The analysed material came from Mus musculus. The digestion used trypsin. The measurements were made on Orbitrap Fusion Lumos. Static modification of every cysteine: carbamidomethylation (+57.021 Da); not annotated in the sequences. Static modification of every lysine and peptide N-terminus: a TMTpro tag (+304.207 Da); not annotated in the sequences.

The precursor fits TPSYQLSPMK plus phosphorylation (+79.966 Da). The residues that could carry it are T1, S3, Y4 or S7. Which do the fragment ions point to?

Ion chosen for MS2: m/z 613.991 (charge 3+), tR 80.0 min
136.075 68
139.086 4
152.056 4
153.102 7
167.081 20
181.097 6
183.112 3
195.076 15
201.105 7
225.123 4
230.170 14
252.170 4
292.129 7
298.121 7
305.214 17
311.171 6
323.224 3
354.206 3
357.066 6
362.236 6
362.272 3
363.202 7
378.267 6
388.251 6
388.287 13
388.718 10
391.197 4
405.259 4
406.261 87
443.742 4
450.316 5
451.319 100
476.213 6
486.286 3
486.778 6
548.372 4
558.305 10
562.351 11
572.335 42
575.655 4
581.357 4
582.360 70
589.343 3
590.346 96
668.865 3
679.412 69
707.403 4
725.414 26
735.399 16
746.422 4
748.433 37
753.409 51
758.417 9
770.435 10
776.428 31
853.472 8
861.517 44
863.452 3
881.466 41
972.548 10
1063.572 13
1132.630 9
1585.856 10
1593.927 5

The site that agrees with b4 at 753.409 and b5 at 881.466 is S7 and not Y4. For b3 at 590.346, b4 at 753.409 and b5 at 881.466, S7 gives a match and placement on S3 gives none. Ion evidence (b1 at 406.261, b3 at 590.346 and b4 at 753.409) fits S7, not T1. The modification is on S7: TPSYQLS(ph)PMK.

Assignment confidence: 0.99
Fragment ions: Imm-Y = 136.075, internal YQ = 292.129, tag ion = 305.214, a1 = 378.267, b1 = 406.261, y1 = 451.319, internal PSYQ = 476.213, a3 = 562.351, b3-H2O = 572.335, y2 = 582.360, b3 = 590.346, y9-H3PO4++ = 668.865, y3 = 679.412, a4 = 725.414, b4-H2O = 735.399, y4-H3PO4 = 748.433, b4 = 753.409, a5 = 853.472, y5-H3PO4 = 861.517, b5-H2O = 863.452, b5 = 881.466, b7-H3PO4 = 1063.572